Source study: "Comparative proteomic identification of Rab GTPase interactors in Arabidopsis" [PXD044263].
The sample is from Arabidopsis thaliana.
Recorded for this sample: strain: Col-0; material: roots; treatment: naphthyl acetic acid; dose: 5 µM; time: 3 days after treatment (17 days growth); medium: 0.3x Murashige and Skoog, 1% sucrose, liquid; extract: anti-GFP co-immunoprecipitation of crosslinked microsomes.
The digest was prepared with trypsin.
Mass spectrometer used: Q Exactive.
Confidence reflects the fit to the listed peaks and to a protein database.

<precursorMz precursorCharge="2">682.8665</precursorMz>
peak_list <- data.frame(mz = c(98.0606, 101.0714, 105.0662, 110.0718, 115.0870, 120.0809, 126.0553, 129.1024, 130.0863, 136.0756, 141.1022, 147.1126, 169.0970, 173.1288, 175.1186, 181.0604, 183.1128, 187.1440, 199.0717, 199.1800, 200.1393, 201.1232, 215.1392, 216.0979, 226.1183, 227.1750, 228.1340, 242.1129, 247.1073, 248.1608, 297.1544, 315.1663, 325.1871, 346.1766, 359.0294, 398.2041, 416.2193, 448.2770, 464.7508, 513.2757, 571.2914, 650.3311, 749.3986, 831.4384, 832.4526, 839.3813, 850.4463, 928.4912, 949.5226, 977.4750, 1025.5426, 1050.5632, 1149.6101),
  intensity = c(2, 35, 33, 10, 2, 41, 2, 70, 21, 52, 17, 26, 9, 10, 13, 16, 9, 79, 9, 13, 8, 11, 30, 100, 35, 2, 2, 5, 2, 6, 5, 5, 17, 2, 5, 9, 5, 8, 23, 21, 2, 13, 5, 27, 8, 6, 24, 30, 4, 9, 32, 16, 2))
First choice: SQVTVTVSDSITK
ID confidence: 99%
Alternatives: n/a
Modified residues: none; Chemical formula: C57H101N15O23; Theoretical neutral mass: 1363.7195 Da; Precursor mass error: -0.8 ppm; Bond coverage: 9 of 12; Stretches of unproven order: S1-Q2, S8-D9, S10-I11
Peak annotations:
  101.0714 imm Q
  129.1024 y1-H2O
  130.0863 y1-NH3
  147.1126 y1
  199.0717 b2-NH3
  216.0979 b2
  248.1608 y2
  297.1544 b3-H2O
  315.1663 b3
  398.2041 b4-H2O
  416.2193 b4
  448.2770 y4
  650.3311 y6
  749.3986 y7
  832.4526 y8-H2O
  850.4463 y8
  949.5226 y9
  1050.5632 y10